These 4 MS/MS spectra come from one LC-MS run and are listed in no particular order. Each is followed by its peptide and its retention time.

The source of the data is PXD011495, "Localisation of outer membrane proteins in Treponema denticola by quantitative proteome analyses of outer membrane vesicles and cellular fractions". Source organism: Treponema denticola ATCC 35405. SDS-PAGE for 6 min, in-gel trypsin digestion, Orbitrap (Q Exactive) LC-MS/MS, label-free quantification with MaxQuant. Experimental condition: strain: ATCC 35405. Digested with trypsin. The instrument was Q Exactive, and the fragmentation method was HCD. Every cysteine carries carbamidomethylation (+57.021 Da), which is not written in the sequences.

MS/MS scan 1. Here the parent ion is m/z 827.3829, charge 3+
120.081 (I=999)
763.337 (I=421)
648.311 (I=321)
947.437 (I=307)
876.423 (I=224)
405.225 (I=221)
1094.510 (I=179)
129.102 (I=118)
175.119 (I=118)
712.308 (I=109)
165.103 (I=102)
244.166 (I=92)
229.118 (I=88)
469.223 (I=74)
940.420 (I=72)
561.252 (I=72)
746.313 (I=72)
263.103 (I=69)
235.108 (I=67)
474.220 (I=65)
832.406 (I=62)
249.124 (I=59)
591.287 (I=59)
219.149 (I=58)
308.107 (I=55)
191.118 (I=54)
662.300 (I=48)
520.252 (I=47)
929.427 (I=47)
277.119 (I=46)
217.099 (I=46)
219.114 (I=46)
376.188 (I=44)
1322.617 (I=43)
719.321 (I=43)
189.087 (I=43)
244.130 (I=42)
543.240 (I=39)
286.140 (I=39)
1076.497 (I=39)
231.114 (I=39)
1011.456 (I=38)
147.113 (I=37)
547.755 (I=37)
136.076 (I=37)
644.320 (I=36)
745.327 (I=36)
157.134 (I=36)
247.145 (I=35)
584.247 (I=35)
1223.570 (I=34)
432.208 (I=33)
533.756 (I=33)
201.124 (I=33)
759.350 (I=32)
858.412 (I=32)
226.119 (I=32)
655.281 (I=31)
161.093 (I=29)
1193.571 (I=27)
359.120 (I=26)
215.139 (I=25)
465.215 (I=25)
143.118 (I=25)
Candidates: {"STDKETGLDFVEFALN(+0.98)GADFM(+15.99)R": "95%"}
Assigned peaks: 120.081 (imm F); 161.093 (a2); 175.119 (y1); 189.087 (b2); 191.118 (internal FA-CO); 201.124 (internal LD-CO); 219.114 (internal FA); 219.149 (internal FV-CO); 229.118 (internal LD); 235.108 (internal DF-CO); 244.130 (internal DK); 247.145 (internal FV); 249.124 (internal EF-CO); 263.103 (internal DF); 277.119 (internal EF); 286.140 (internal GLD); 359.120 (internal N(+0.98)GAD); 376.188 (internal LDF); 405.225 (y3-CH4SO); 432.208 (b4); 465.215 (b9-H2O^2+); 469.223 (y3); 474.220 (b9^2+); 520.252 (y4-CH4SO); 543.240 (b5-H2O); 547.755 (b10^2+); 561.252 (b5); 584.247 (y4); 591.287 (y5-CH4SO); 648.311 (y6-CH4SO); 655.281 (y5); 662.300 (b6); 712.308 (y6); 719.321 (b7); 763.337 (y7-CH4SO); 832.406 (b8); 876.423 (y8-CH4SO); 929.427 (b9-H2O); 940.420 (y8); 947.437 (b9); 1011.456 (y9); 1076.497 (b10-H2O); 1094.510 (b10); 1193.571 (b11); 1223.570 (y11-CH4SO); 1322.617 (b12)
RT (min): 78.2

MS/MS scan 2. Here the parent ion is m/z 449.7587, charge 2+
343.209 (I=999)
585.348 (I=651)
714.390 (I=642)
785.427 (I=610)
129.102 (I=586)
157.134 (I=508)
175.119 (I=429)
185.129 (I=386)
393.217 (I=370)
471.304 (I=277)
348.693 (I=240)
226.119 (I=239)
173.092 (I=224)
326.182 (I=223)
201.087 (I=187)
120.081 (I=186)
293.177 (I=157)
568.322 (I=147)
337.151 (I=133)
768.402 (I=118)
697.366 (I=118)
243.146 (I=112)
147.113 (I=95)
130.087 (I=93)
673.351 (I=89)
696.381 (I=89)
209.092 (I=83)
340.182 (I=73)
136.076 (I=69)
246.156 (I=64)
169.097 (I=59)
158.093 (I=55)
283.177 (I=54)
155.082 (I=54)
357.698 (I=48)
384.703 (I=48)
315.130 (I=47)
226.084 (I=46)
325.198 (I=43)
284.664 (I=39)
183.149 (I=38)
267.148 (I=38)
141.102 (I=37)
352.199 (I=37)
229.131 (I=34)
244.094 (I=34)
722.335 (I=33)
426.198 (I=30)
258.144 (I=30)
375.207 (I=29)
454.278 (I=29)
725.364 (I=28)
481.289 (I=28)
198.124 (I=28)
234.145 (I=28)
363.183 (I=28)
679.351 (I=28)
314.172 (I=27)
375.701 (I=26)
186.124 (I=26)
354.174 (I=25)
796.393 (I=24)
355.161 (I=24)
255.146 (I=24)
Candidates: {"IAENKPAR": "99%"}
Assigned peaks: 141.102 (internal PA-CO); 157.134 (a2); 158.093 (y1-NH3); 169.097 (internal PA); 173.092 (internal AE-CO); 175.119 (y1); 185.129 (b2); 201.087 (internal AE); 226.084 (internal EN-H2O); 229.131 (y2-NH3); 243.146 (internal NK); 244.094 (internal EN); 246.156 (y2); 284.664 (y5-NH3^2+); 293.177 (y5^2+); 314.172 (b3); 315.130 (internal AEN); 325.198 (y3-H2O); 326.182 (y3-NH3); 343.209 (y3); 348.693 (y6-H2O^2+); 357.698 (y6^2+); 384.703 (y7-NH3^2+); 393.217 (y7^2+); 454.278 (y4-NH3); 471.304 (y4); 568.322 (y5-NH3); 585.348 (y5); 696.381 (y6-H2O); 697.366 (y6-NH3); 714.390 (y6); 768.402 (y7-NH3); 785.427 (y7)
RT (min): 24.1

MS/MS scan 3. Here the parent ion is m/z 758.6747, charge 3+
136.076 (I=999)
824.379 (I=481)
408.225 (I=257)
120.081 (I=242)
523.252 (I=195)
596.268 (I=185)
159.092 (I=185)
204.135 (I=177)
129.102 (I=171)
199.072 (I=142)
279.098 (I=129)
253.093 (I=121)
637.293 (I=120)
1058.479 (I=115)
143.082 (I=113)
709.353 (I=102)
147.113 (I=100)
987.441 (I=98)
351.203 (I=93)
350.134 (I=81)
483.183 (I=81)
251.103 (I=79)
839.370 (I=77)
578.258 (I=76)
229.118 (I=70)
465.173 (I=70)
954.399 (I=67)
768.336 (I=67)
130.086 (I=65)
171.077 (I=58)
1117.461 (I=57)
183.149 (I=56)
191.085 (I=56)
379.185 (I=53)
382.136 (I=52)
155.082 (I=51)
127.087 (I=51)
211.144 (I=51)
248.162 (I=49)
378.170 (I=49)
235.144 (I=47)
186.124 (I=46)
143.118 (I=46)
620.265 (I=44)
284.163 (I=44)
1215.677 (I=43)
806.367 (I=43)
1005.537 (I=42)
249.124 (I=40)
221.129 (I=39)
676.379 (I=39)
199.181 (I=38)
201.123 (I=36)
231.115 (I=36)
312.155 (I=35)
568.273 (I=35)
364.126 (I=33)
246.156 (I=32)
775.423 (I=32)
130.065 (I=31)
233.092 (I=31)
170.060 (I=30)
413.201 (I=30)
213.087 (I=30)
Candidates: {"HDETLLDYAVYDAMNN(+0.98)GFGK": "99%"}
Assigned peaks: 120.081 (imm F); 129.102 (y1-H2O); 130.086 (y1-NH3); 136.076 (imm Y); 147.113 (y1); 186.124 (y2-H2O); 201.123 (internal LD-CO); 204.135 (y2); 229.118 (internal LD); 233.092 (b4-H2O^2+); 251.103 (internal DY-CO); 253.093 (b2); 279.098 (internal DY); 350.134 (internal DYA); 351.203 (y3); 364.126 (b3-H2O); 382.136 (b3); 408.225 (y4); 465.173 (b4-H2O); 483.183 (b4); 523.252 (y5); 568.273 (a5); 578.258 (b5-H2O); 596.268 (b5); 620.265 (y6-NH3); 637.293 (y6); 709.353 (b6); 768.336 (y7); 806.367 (b7-H2O); 824.379 (b7); 839.370 (y8); 954.399 (y9); 987.441 (b8); 1058.479 (b9); 1117.461 (y10)
RT (min): 78.4

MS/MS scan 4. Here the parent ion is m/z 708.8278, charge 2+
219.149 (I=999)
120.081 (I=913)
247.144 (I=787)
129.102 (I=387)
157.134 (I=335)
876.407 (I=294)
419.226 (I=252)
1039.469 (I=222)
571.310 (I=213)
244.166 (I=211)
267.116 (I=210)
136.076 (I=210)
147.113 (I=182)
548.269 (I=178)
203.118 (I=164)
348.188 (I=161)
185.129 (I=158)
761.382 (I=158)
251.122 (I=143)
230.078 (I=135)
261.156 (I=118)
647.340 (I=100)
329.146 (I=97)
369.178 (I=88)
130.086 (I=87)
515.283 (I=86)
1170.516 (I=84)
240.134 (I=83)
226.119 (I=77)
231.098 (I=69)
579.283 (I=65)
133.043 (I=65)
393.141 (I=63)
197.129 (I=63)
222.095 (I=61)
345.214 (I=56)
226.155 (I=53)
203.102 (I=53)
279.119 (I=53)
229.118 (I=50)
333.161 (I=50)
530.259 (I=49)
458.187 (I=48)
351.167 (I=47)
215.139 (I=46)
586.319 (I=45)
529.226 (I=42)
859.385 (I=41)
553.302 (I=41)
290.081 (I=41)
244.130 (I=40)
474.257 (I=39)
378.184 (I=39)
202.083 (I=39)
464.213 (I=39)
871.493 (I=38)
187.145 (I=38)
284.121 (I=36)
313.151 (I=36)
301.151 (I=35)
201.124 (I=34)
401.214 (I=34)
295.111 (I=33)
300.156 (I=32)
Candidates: {"VFMYN(+0.98)NVEASNK": "98%"}
Assigned peaks: 120.081 (imm F); 129.102 (y1-H2O); 130.086 (y1-NH3); 136.076 (imm Y); 147.113 (y1); 201.124 (internal VE-CO); 202.083 (internal SN); 219.149 (a2); 229.118 (internal VE); 230.078 (internal N(+0.98)N); 244.130 (y2-NH3); 247.144 (b2); 251.122 (internal FM-CO); 261.156 (y2); 267.116 (internal MY-CO); 279.119 (internal FM); 295.111 (internal MY); 300.156 (internal VEA); 329.146 (internal N(+0.98)NV); 348.188 (y3); 378.184 (b3); 393.141 (internal YN(+0.98)N); 401.214 (y4-H2O); 419.226 (y4); 458.187 (internal N(+0.98)NVE); 530.259 (y5-H2O); 548.269 (y5); 647.340 (y6); 761.382 (y7); 859.385 (y8-NH3); 876.407 (y8); 1039.469 (y9); 1170.516 (y10)
RT (min): 49.6